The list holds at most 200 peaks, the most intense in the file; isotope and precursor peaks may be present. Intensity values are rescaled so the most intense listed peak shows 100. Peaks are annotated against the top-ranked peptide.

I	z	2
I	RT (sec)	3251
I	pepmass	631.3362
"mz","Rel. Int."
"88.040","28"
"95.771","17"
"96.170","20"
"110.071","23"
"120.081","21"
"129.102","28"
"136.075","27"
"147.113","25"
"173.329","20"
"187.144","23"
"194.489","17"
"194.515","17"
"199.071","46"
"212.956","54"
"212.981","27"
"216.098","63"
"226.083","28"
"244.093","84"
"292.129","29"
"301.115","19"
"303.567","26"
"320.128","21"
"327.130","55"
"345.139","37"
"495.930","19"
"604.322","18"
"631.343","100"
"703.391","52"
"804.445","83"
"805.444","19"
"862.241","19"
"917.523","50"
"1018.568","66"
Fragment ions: 147.113: y1 +K, 703.391: y6, 804.445: y7 +T, 917.523: y8 +L, 1018.568: y9 +T, 244.093: b2 +NE, 345.139: b3 +T, 129.102: y1-H2O, 226.083: b2-H2O, 327.130: b3-H2O, 216.098: a2, 805.444: y7 M+1
Best candidate: NETLTSLNLEK
Match probability: 99%
Other candidates: none close
PTMs: none; Mass error: +1.3 ppm; Matched intensity: 50%; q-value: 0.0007; Taxon: Bos taurus; Order taken from the database: N1-E2, S6-E10

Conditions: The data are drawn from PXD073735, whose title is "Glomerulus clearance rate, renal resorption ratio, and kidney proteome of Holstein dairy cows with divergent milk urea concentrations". The sample derives from Bos taurus. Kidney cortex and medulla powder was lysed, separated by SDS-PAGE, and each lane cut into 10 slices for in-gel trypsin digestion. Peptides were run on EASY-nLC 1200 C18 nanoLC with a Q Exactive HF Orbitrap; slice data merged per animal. The protease here was trypsin. Measurements were performed with Q Exactive HF as the instrument.